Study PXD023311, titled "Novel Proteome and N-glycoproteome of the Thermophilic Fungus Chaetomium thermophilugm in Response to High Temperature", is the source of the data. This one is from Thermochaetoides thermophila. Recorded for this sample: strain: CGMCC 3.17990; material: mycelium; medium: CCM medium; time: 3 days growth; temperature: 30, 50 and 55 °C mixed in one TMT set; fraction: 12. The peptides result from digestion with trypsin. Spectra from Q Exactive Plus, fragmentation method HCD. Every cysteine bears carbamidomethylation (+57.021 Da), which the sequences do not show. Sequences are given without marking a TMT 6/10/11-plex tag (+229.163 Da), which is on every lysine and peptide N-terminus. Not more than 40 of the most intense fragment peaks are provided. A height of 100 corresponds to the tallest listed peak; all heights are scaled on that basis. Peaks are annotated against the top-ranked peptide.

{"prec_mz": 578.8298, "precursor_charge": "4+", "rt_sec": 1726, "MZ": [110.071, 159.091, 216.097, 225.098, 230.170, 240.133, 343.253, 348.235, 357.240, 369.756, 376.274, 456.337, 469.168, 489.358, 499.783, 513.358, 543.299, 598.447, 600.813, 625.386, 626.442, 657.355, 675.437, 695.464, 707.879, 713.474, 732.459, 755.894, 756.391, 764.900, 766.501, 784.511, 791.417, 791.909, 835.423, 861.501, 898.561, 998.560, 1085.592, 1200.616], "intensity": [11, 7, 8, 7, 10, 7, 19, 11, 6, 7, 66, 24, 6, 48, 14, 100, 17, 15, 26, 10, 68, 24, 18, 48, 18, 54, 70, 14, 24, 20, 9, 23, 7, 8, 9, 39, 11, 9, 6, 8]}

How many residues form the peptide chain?
Residue count: 17.

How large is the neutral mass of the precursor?
First m/z − 1.00728, then × 4: 2311.290 Da.

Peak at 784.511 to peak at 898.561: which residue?
The distance between the peaks is 114.050, which fits the residue mass of asparagine (N), 114.043.

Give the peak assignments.
m/z 110.071: immonium H
m/z 159.091: immonium W
m/z 216.097: NT internal
m/z 225.098: SH internal
m/z 230.170: tag ion
m/z 343.253: b1
m/z 376.274: y1
m/z 456.337: b2
m/z 469.168: DSHE internal
m/z 489.358: y2
m/z 499.783: y6++
m/z 513.358: b3
m/z 543.299: y7++
m/z 598.447: a4
m/z 600.813: y8++
m/z 626.442: b4
m/z 657.355: y9++
m/z 675.437: y3
m/z 695.464: b5-H2O
m/z 707.879: y10++
m/z 713.474: b5
m/z 732.459: y4
m/z 755.894: y11-H2O++
m/z 756.391: y11-NH3++
m/z 764.900: y11++
m/z 766.501: b6-H2O
m/z 784.511: b6
m/z 791.417: y12-H2O++
m/z 791.909: y12-NH3++
m/z 835.423: y13-NH3++
m/z 861.501: y5
m/z 898.561: b7
m/z 998.560: y6
m/z 1085.592: y7
m/z 1200.616: y8

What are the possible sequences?
1) LIGLSANTLDSHEGWIK	0.99

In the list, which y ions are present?
y1, y2, y3, y4, y5, y6, y7, y8, y9, y10 and y11.

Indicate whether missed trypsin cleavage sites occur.
No site was missed.